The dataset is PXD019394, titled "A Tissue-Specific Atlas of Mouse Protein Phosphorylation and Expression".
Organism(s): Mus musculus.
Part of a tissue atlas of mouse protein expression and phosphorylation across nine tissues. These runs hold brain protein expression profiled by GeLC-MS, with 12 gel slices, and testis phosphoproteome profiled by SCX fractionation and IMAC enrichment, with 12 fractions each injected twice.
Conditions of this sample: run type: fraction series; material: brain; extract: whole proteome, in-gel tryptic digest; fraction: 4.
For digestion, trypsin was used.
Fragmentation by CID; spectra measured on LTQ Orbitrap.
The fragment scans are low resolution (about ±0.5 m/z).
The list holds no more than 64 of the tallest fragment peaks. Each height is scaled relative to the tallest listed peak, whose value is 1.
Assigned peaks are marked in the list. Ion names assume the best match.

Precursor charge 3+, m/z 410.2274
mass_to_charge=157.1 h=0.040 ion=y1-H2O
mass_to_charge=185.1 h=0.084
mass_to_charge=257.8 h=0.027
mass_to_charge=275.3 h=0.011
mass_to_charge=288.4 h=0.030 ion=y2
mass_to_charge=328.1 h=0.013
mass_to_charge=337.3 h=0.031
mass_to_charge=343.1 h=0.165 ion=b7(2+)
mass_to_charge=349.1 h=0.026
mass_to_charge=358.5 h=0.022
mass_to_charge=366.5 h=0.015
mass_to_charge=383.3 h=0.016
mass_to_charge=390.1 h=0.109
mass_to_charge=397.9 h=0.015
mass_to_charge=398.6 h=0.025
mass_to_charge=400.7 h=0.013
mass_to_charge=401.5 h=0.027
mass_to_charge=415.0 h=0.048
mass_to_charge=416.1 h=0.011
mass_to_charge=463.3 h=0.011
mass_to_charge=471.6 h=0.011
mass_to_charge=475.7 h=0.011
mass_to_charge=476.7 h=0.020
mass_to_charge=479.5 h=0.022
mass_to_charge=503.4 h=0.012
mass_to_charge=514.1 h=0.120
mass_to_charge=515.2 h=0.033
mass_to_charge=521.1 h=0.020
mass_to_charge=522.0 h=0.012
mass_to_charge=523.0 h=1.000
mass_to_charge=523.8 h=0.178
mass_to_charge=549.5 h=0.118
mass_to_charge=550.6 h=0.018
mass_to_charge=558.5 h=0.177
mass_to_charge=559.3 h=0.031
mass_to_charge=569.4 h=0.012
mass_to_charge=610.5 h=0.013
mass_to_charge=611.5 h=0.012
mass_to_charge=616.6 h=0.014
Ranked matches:
  QASLDGLQQLR - 0.90
PTMs: none; Error: +2.6 ppm; Explained intensity: 9%; Organism: Mus musculus; Precursor neutral mass: 1227.660 Da